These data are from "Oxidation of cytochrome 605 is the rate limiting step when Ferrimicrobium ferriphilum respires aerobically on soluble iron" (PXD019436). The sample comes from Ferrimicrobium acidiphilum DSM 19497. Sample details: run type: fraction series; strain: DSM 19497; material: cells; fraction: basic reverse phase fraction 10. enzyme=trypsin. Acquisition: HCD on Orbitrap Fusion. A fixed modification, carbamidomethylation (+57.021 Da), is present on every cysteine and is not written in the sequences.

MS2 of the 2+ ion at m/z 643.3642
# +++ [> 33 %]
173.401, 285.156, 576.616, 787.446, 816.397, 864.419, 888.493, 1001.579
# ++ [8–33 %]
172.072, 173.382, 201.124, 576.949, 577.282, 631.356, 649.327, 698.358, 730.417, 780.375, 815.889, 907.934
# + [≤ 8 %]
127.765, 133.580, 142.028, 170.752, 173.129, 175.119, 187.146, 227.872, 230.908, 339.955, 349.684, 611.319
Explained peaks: 175.119 y_1+ | 631.356 y_6+ | 730.417 y_7+ | 787.446 y_8+ | 888.493 y_9+ | 1001.579 y_10+ | 172.072 b_2+ | 285.156 b_3+ | 173.129 int(VT-CO) | 201.124 int(VT)
Assignment: NGLITGVTVAGQR
Confidence: high
Modified residues: none
Chemical formula: C54H96N18O18
Calculated mass: 1284.7150 Da
Explained intensity: 49%
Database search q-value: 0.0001
Organism: Ferrimicrobium acidiphilum
Observed mass: 1284.714 Da
Stretches of unproven order: N1-G2, T8-Q12